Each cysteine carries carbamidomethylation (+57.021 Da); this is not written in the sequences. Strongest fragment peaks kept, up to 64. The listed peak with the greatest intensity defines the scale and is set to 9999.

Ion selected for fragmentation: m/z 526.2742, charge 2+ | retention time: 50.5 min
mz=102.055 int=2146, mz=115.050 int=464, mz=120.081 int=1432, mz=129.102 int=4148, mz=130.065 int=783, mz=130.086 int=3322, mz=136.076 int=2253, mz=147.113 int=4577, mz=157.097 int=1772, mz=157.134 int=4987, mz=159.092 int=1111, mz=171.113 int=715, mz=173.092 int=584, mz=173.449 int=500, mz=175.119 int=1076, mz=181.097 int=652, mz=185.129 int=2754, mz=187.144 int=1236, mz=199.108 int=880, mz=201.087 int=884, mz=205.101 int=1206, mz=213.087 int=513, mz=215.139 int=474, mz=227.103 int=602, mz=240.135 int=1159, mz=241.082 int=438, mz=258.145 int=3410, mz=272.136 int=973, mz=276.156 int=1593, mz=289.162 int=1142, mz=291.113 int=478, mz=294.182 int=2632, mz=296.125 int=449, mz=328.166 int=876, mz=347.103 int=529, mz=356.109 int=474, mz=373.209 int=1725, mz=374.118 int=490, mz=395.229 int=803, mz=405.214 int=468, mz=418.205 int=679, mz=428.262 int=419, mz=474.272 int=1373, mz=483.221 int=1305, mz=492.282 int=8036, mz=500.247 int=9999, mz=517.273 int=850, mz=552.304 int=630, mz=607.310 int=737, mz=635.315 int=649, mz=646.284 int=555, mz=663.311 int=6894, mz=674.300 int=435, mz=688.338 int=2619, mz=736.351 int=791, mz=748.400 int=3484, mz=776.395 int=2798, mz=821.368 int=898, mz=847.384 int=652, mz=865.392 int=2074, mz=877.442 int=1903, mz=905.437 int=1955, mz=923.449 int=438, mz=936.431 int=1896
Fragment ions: y1 = 147.113, y2 = 276.156, y4 = 552.304, b2 = 272.136, b4 = 500.247, b5 = 663.311, b6 = 776.395, b7 = 905.437, y1-H2O = 129.102, y1-NH3 = 130.086, y2-H2O = 258.145, b4-NH3 = 483.221, b5-NH3 = 646.284, a5 = 635.315, a6 = 748.400, a7 = 877.442, precursor-H2O^2 = 517.273, immonium E = 102.055, immonium Y = 136.076
ID: RDLDYLEK (prob. 99%)
Calculated mass: 1050.5346 Da
Cleavages seen: 5 of 7
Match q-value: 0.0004
From protein: Transcriptional regulator, DeoR family (lacR, D5RB96)
Order taken from the database: R1-D2, L3-D4

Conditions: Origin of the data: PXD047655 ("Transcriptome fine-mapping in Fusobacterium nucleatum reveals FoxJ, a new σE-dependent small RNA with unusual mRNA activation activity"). The specimen is from Fusobacterium nucleatum subsp. nucleatum ATCC 23726. The sample: strain: ATCC 23726; material: cells; genome: NZ_CP028109.1. Peptides were produced with trypsin as the protease. Mass spectrometer: Orbitrap Fusion. Fragmentation method: HCD.